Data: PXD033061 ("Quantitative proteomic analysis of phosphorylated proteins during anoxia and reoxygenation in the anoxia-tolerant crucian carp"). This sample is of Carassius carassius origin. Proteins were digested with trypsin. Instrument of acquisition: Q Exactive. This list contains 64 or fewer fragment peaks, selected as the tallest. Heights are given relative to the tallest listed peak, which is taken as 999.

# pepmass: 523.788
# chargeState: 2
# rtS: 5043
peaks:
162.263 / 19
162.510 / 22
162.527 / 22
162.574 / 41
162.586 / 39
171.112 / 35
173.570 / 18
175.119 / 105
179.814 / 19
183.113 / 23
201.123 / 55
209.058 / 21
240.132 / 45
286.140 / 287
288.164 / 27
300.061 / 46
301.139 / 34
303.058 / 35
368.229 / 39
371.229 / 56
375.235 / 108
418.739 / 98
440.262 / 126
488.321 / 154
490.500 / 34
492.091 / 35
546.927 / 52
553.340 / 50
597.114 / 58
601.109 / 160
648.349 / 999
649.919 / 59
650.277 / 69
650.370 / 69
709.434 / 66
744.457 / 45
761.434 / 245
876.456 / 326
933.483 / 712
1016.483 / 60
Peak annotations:
175.12,y1 +R
375.24,y3 +SL
488.32,y4 +I
648.35,y5 +C[+57.0215]
761.43,y6 +I
876.46,y7 +D
933.48,y8 +G
171.11,b2 +LG
286.14,b3 +D
183.11,int(IS-H2O)
201.12,int(IS)
Peptide candidates:
* LGDIC[+57.0215]ISLR - weak, 60%
* LGDIC[+57.0215]LSLR - very weak, 35%
Measured neutral mass: 1045.561 Da